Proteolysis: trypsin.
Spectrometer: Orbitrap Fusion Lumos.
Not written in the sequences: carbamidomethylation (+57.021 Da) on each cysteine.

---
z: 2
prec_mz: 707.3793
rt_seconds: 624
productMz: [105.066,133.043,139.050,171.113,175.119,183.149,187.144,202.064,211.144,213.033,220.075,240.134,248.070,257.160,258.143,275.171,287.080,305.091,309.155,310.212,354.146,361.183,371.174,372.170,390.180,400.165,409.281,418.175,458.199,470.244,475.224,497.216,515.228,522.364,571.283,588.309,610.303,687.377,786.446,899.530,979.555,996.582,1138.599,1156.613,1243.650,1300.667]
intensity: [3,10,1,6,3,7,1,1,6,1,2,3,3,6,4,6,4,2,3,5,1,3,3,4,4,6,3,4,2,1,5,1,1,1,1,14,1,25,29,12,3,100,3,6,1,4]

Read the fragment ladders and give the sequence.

The precursor at m/z 707.3793 with charge 2+ has a neutral mass of 1412.744 Da.

y ions read from the C-terminal end; the starting point is water plus a proton (19.018):
y1 175.119: +156.101 = R
y? 361.183: +186.064 = maybe W, or A + D, or E + G; order not shown
y? 475.224: +114.041 = N
y? 588.309: +113.085 = L/I
y? 687.377: +99.068 = V
y? 786.446: +99.069 = V
y? 899.530: +113.084 = L/I
y? 996.582: +97.052 = P
y? 1156.613: +160.031 = C(+57.02)
y? 1243.650: +87.037 = S
y? 1300.667: +57.017 = G
Subtract the last y ion from the whole peptide (MH+): 113.08 = L/I

b series, read from the N-terminus, starting from a proton (1.007):
b2 171.113: +170.106 = maybe A + V, or G + L/I; order not shown
b3 258.143: +87.030 = S
b4 418.175: +160.032 = C(+57.02)
b5 515.228: +97.053 = P

Reading, N- to C-terminus: LGSCPLVVLN[186.064]R (unresolved stretches are given as masses). L = Leu or Ile.

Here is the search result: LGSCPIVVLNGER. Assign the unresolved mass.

Gap 186.064 -> GE (186.064)
Calculated mass 1412.745 Da; observed 1412.744 Da.

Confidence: 99%
Labelled peaks:
  175.119 y1
  361.183 y3
  475.224 y4
  588.309 y5
  687.377 y6
  786.446 y7
  899.530 y8
  996.582 y9
  1156.613 y10
  1243.650 y11
  1300.667 y12
  171.113 b2
  258.143 b3
  418.175 b4
  515.228 b5
  458.199 y4-NH3
  571.283 y5-NH3
  979.555 y9-NH3
  1138.599 y10-H2O
  240.134 b3-H2O
  400.165 b4-H2O
  497.216 b5-H2O
  610.303 b6-H2O
  390.180 a4
  183.149 internal-PI-CO
  211.144 internal-PI
  220.075 internal-SC-CO
  248.070 internal-SC
  287.080 internal-GSC-H2O
  305.091 internal-GSC
  310.212 internal-PIV
  371.174 internal-CPI
  409.281 internal-PIVV
  470.244 internal-CPIV
  522.364 internal-PIVVL
  133.043 imm(C(cam))